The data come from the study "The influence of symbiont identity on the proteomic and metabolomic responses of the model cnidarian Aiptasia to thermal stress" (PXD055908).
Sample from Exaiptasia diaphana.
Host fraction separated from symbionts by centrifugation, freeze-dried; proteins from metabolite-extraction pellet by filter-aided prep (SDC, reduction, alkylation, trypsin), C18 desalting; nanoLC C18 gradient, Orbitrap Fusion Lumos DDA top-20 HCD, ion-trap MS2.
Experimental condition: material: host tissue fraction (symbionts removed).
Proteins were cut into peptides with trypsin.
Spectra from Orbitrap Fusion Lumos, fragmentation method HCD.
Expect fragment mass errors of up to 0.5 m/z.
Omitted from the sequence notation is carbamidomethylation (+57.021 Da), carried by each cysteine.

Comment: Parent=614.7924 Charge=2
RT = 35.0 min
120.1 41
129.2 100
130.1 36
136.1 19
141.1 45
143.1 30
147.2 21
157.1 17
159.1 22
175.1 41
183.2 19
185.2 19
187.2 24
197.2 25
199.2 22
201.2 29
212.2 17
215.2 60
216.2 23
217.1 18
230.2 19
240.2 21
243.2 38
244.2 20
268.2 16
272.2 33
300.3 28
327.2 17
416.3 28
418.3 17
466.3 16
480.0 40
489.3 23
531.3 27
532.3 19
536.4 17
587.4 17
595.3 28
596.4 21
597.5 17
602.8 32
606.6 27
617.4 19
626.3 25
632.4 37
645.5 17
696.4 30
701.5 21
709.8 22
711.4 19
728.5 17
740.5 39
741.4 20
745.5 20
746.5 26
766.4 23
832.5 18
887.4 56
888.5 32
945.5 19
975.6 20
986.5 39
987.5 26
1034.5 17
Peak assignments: 175.1 (y1 +R), 466.3 (y3 +YQ), 626.3 (y4 +C), 740.5 (y5 +N), 887.4 (y6 +F), 986.5 (y7 +V), 243.2 (b2 +EI), 489.3 (b4 +VF), 157.1 (y1-H2O), 745.5 (b6-H2O), 215.2 (a2), 120.1 (F immonium), 136.1 (Y immonium), 741.4 (y5 isotope), 888.5 (y6 isotope), 987.5 (y7 isotope)
Best candidate: EIVFNCYQR - very strong, 99%
PTMs: only the fixed ones; Molecular formula: C54H81N15O16S; Mass error: -0.3 ppm; Share of listed intensity explained: 30%; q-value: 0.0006; Order taken from the database: E1-I2, Y7-Q8